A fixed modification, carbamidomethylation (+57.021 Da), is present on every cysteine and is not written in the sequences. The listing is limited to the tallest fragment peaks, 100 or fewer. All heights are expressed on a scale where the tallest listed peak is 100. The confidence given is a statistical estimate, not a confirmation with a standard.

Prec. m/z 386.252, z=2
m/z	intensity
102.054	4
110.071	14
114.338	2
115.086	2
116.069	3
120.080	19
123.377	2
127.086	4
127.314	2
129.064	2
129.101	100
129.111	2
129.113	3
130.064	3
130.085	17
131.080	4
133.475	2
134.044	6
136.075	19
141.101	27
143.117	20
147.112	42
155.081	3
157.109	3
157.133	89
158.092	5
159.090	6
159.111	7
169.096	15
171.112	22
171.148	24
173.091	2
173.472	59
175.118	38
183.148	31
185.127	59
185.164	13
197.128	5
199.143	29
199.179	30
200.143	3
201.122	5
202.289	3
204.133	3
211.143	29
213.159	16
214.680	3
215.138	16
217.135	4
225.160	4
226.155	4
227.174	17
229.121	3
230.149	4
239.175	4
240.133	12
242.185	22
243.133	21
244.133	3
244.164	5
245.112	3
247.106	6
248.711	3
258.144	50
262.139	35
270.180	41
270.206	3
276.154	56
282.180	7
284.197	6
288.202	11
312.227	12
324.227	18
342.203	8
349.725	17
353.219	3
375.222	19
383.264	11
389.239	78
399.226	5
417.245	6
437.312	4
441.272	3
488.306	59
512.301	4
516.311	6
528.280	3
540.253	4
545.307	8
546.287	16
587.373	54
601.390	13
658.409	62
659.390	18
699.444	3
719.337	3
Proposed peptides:
* LAVVLEK, probability 99%
Elemental formula: C36H66N8O10
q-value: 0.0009
Protein's organism: Labeo rohita
Observed mass: 770.489 Da
Residues whose order the peaks leave open: none
Ion assignments:
y1	147.112
y2	276.154
y3	389.239
y4	488.306
y5	587.373
y6	658.409
b2	185.127
b3	284.197
b4	383.264
y1-H2O	129.101
y1-NH3	130.085
y2-H2O	258.144
a2	157.133
int(AVV)	270.180
int(VVL)	312.227
int(VLE)	342.203
int(VVLE)	441.272
imm E	102.054

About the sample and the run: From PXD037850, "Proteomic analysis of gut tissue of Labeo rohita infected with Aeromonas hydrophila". The specimen is from Labeo rohita. Sample details: material: intestine tissue; treatment: vehicle (PBS injection); time: 48 hours post infection. Proteolysis: trypsin. Fragmentation: HCD; instrument: Orbitrap Fusion.